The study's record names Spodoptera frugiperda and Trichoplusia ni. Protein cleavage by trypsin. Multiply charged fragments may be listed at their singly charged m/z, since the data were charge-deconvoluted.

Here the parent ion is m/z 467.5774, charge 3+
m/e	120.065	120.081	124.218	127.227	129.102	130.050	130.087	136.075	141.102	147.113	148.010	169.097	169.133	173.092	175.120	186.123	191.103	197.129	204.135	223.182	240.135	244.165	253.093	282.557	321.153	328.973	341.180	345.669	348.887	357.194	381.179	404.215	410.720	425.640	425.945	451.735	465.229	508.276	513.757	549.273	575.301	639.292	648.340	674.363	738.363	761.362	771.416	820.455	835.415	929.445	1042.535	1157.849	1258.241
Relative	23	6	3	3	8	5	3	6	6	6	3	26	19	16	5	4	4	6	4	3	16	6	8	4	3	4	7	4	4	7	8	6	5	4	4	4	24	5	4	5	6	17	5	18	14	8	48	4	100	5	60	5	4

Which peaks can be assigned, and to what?
120.07: y1, 173.09: y2-H2O, 191.10: y2, 240.14: int APA, 253.09: b2, 341.18: y4-H2O, 345.67: b6++, 381.18: b7++, 465.23: b9++, 575.30: b5, 761.36: b7, 929.45: b9, 1042.54: b10

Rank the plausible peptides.
HDKPPDAPALPAAT
Est. probability: 0.99

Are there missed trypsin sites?
None present.